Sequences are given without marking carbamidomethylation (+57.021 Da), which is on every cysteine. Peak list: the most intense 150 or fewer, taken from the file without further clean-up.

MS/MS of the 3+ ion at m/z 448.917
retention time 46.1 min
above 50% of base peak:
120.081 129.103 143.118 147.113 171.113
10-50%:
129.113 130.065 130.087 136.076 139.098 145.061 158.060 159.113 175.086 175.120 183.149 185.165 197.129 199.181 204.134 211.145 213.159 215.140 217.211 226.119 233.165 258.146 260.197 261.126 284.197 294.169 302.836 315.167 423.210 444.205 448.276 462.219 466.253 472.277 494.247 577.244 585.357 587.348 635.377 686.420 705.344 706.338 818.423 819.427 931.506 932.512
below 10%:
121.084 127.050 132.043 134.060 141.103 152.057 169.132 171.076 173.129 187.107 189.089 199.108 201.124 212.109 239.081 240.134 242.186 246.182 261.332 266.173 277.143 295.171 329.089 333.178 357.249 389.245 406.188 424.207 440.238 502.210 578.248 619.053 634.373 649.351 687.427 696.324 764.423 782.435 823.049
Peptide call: GSVAVLIKDEEGK [0.99]
Calculated monoisotopic mass: 1343.7296 Da
Matched intensity: 33%
Bond coverage: 10 of 12
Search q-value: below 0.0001
Source protein: Catabolite activator protein (crp, B4EZ60)
Protein positions: 46-58
Protein's organism: Proteus mirabilis
Stretches of unproven order: G1-S2, V3-A4
Labelled peaks: 127.05 (b2-18), 129.10 (y1-18), 130.09 (y1-17), 145.06 (b2), 147.11 (y1), 187.11 (y2-17), 204.13 (y2), 226.12 (b3-18), 240.13 (int(SVA-18)), 258.15 (int(SVA)), 284.20 (int(AVL)), 315.17 (b4), 333.18 (y3), 444.21 (y4-18), 462.22 (y4), 466.25 (y8^2+), 577.24 (y5), 578.25 (y5 M+1), 705.34 (y6), 818.42 (y7), 819.43 (y7 M+1), 931.51 (y8), 932.51 (y8 M+1)

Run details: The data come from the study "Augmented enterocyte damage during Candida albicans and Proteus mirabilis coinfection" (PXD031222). The study covers Candida albicans and Proteus mirabilis HI4320. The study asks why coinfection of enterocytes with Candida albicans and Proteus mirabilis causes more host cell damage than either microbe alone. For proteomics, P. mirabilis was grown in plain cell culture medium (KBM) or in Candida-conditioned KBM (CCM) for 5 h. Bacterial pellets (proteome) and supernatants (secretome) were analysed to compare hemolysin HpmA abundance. Recorded for this sample: strain: HI4320; medium: KBM cell culture medium; treatment: none (unconditioned medium); time: 5 h. The protein sample was treated with trypsin for digestion. MS/MS acquired on Q Exactive HF.